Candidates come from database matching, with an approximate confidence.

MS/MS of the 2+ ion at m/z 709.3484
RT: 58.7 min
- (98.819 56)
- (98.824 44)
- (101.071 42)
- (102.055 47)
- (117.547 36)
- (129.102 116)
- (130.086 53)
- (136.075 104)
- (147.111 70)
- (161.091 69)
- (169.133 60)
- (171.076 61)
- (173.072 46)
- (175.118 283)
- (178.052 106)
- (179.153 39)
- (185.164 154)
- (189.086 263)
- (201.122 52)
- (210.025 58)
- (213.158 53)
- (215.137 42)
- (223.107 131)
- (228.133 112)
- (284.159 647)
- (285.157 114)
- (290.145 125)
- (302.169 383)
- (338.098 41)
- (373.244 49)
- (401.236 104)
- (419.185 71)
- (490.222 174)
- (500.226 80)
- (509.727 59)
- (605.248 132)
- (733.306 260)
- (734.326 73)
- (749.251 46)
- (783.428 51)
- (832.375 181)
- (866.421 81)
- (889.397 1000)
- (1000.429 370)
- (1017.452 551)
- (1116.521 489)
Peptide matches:
1. TSIVQGVQDAEDR	0.99
PTMs: none | Elemental formula: C57H96N18O24 | Precursor mass error: -1.6 ppm | Explained intensity: 82% | Observed mass: 1416.682 Da | Residues whose order the peaks leave open: T1-S2
Explained peaks: y_1 = 175.12; y_2 = 290.15; y_3 = 419.19; y_4 = 490.22; y_5 = 605.25; y_6 = 733.31; y_7 = 832.38; y_8 = 889.40; y_9 = 1017.45; y_10 = 1116.52; b_2 = 189.09; b_3 = 302.17; b_4 = 401.24; y_9-NH3 = 1000.43; y_9-H2O^2+ = 500.23; b_2-H2O = 171.08; b_3-H2O = 284.16; a_2 = 161.09; a_4 = 373.24; int(IV-CO) = 185.16; int(SI) = 201.12; int(IV) = 213.16; int(VQ) = 228.13; int(VQG) = 285.16; imm. Q = 101.07; imm. E = 102.06

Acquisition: Metaproteomics of free-living bacterioplankton (0.2–3 µm) during a North Sea spring phytoplankton bloom, sampled at 7 am and 9 pm on three consecutive days to resolve semi-diurnal changes, plus single morning samples six days before and four days after to capture longer-term changes. Each filter was analysed in replicate by gel fractionation LC-MS/MS. Seawater sequentially filtered (10, 3, 0.2 µm); 0.2 µm filter proteins extracted, TCA precipitated, SDS-PAGE separated into 20 gel slices, in-gel trypsin digestion; label-free LC-MS/MS on Q Exactive. Experimental condition: organism: bacterioplankton community (unclassified bacteria); material: seawater, 0.2-3 µm filter fraction (free-living bacteria); setting: coastal North Sea, 1 m depth, spring phytoplankton bloom; time: sampling day 7; time of day: 9 pm (late); fraction: gel slice 19. The protease used was trypsin. These are HCD spectra acquired on Q Exactive.